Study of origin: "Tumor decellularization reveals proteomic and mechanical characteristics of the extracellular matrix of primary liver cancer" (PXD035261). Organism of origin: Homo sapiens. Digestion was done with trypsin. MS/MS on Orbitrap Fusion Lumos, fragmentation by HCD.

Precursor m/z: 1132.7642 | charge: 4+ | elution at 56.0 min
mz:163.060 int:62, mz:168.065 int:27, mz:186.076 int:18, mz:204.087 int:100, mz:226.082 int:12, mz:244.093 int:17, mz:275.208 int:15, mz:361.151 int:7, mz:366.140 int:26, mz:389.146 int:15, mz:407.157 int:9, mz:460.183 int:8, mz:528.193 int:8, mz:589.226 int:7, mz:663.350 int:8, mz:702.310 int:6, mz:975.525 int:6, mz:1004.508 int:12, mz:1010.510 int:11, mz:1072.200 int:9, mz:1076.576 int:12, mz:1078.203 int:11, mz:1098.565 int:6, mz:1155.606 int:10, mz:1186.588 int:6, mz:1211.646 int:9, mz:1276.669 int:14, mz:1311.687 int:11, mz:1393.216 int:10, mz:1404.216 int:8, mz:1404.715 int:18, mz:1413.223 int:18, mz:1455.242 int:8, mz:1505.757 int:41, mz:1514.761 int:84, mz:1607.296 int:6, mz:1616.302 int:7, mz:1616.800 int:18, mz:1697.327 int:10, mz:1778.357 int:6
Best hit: ENYAELLEDAFLKN(+1702.58)VTAQIC(+57.02)IDKK [probable, 90%]
PTMs: an N-glycan of composition HexNAc2Hex8 on N14 and carbamidomethylation on C20 | Theoretical neutral mass: 4527.0130 Da | Precursor error: +3.2 ppm | Order not shown by the fragments: E1-N2, A4-V15, A17-I19, C20-D22
Peaks accounted for:
ion	m/z
y2 +KK	275.208
y5 +C(+57.02)ID	663.350
y8 +AQI	975.525
y9 +T	1076.576
b2 +EN	244.093
b3 +Y	407.157
b2-18	226.082
b3-18	389.146
b4-18	460.183
b5-18	589.226
b6-18	702.310
ox HexNAc-2H2O	168.065
ox HexNAc-H2O	186.076
ox HexNAc	204.087
ox HexHexNAc	366.140
ox Hex2HexNAc	528.193
Y0(2+)	1413.223
Y1(2+)	1514.761
Y2(2+)	1616.302
Y3(2+)	1697.327
Y4(2+)	1778.357
Y2(2+) iso1	1616.800